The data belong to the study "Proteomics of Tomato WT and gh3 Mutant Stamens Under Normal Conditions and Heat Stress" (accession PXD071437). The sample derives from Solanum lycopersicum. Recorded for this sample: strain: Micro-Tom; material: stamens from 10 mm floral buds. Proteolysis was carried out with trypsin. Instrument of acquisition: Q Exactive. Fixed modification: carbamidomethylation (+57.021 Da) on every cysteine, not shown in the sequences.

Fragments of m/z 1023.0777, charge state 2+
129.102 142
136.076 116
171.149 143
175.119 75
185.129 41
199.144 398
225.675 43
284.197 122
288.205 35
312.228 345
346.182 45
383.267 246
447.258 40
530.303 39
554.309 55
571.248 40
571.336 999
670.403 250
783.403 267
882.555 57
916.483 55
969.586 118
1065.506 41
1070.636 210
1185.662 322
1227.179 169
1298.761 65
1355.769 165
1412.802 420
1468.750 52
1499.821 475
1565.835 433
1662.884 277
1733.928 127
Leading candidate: VVLAYSGGLDTSVIVPWLR (prob. 99%)
Modifications: none
Calculated mass: 2044.1357 Da
Bond coverage: 14 of 18
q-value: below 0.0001
Protein: argininosuccinate synthase (ASS, K4BXV0)
Location: 99-117
Protein's organism: Solanum lycopersicum
Measured neutral mass: 2044.141 Da
Residues whose order the peaks leave open: G8-L9, V13-I14, P16-W17
Assignments:
571.336,y4
1499.821,y14
1412.802,y13
199.144,b2
312.228,b3
1185.662,y10
1662.884,y15
670.403,y5
383.267,b4
1070.636,y9
1355.769,y12
171.149,a2
1733.928,y16
284.197,int VLA
969.586,y8
136.076,imm(Y)
175.119,y1
882.555,y7
554.309,y4-NH3
185.129,int LA
447.258,int VLAY
288.205,y2